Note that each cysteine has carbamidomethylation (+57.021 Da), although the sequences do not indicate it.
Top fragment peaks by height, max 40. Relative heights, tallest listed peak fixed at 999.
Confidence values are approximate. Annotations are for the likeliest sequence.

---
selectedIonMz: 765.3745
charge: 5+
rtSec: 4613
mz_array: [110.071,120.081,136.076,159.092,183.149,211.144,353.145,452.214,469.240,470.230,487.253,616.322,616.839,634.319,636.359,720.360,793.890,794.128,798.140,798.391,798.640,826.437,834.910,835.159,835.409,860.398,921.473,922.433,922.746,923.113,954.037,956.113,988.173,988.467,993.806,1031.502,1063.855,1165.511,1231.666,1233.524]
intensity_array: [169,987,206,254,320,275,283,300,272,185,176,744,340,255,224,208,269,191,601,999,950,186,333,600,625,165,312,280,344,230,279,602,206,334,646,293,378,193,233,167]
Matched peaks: 720.360 = y12 2+ | 1233.524 = y20 2+ | 860.398 = y21 3+ | 922.433 = y23 3+ | 993.806 = y25 3+ | 1031.502 = y26 3+ | 1063.855 = y27 3+ | 487.253 = b5 | 634.319 = b6 | 956.113 = b25 3+ | 469.240 = b5-H2O | 470.230 = b5-NH3 | 826.437 = b8-H2O | 110.071 = immonium H | 120.081 = immonium F | 159.092 = immonium W
What it could be:
1. QGTTVFPLLTSVLHDENEWESPHTFNPSHFLDK (probable)
Elemental formula: C174H252N44O54
Calculated mass: 3821.8326 Da
Mass error: +0.9 ppm
Matched intensity: 36%
Bonds covered: 9 of 32
Precursor neutral mass: 3821.836 Da

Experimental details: The material is from Scophthalmus maximus. Proteins were digested with trypsin. Setup: Q Exactive HF, HCD.